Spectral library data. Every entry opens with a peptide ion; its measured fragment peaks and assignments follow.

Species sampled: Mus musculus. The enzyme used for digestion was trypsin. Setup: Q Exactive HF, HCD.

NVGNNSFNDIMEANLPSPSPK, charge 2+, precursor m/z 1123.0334
	129.1023 (5) <y(1)-H2O>
	147.1129 (6) <y(1)>
	169.0965 (3)
	185.0919 (3) <internal PS>
	186.1237 (28) <a(2)>
	201.1227 (4)
	204.0869 (6)
	214.1190 (18) <b(2)>
	226.1546 (3) <y(2)-H2O>
	229.0925 (4) <internal NN>
	244.1656 (23) <y(2)>
	271.1400 (4) <b(3)>
	301.3128 (21)
	301.3546 (4)
	369.1778 (8) <internal PSPS>
	373.1433 (3) <internal GNNS>
	385.1830 (7) <b(4)>
	410.2404 (8) <y(4)-H2O>
	428.2487 (24) <y(4)>
	454.2043 (4)
	464.1864 (4)
	482.1995 (9) <b(5)-NH3>
	499.2276 (7) <b(5)>
	515.2822 (8) <y(5)>
	534.1967 (5)
	535.1826 (5)
	551.2214 (5)
	552.2086 (4)
	569.2322 (12) <b(6)-NH3>
	586.2540 (5) <b(6)>
	594.3233 (7) <y(6)-H2O>
	612.3347 (100) <y(6)>
	698.2835 (6)
	702.8914 (4)
	716.3051 (4) <b(7)-NH3>
	725.4170 (20) <y(7)>
	732.2539 (4)
	839.4619 (18) <y(8)>
	845.3444 (4)
	847.3668 (3) <b(8)>
	895.4415 (4)
	910.5050 (27) <y(9)>
	911.4933 (8)
	928.3543 (4)
	945.3847 (5) <b(9)-NH3>
	962.4028 (4) <b(9)>
	1021.5193 (3) <y(10)-H2O>
	1039.5441 (28) <y(10)>
	1041.4294 (6)
	1058.4427 (4) <b(10)-NH3>
	1075.4873 (3) <b(10)>
	1106.5142 (3)
	1114.5317 (4) <prec-NH3++>
	1153.5566 (4) <y(11)-NH3>
	1170.5830 (55) <y(11)>
	1172.5718 (6)
	1283.6721 (14) <y(12)>
	1284.6536 (8)
	1398.6915 (19) <y(13)>
	1495.7285 (4) <y(14)-NH3>
	1512.7351 (23) <y(14)>
	1659.7875 (11) <y(15)>
	1746.8073 (8)
	1860.8452 (4)
Confidence in the match: 0.99

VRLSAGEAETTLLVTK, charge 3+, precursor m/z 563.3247
	102.0554 (43) <immonium E>
	104.0532 (63)
	110.0715 (47)
	120.0808 (23) <b(2)-NH3++>
	129.1023 (35) <y(1)-H2O>
	130.0863 (30) <y(1)-NH3>
	136.0760 (18)
	147.1126 (44) <y(1)>
	173.0916 (13)
	183.1489 (19)
	185.0919 (56)
	187.0707 (14)
	187.1440 (11)
	199.1805 (16)
	201.0883 (17)
	201.1055 (11)
	201.1220 (13)
	204.1342 (11)
	213.0870 (45)
	216.6157 (44)
	217.1367 (20)
	227.1751 (13)
	245.1310 (15)
	248.1607 (28) <y(2)>
	284.1600 (16)
	301.3102 (13)
	302.1726 (14)
	317.2194 (15)
	326.1170 (11)
	344.1270 (44)
	347.2284 (27) <y(3)>
	376.1936 (28)
	425.9740 (23)
	436.7043 (24)
	457.2106 (16)
	460.3134 (25) <y(4)>
	505.2390 (16)
	516.2397 (14)
	527.3317 (16) <b(5)>
	540.2870 (11)
	559.2556 (44)
	559.7579 (55)
	573.3992 (21) <y(5)>
	584.3510 (36) <b(6)>
	615.7969 (39)
	616.2991 (59)
	636.2761 (71)
	672.3406 (12)
	672.8411 (37)
	674.4459 (29) <y(6)>
	685.4033 (18) <a(7)>
	713.3941 (100) <b(7)>
	729.8707 (13)
	735.3436 (45)
	737.3373 (17)
	738.3608 (15)
	775.4940 (42) <y(7)>
	784.4307 (40) <b(8)>
	872.4025 (18)
	886.5081 (11)
	904.5304 (12) <y(8)>
	913.4721 (21) <b(9)>
	1117.5103 (16)
	1118.5005 (17)
Confidence in the match: 0.99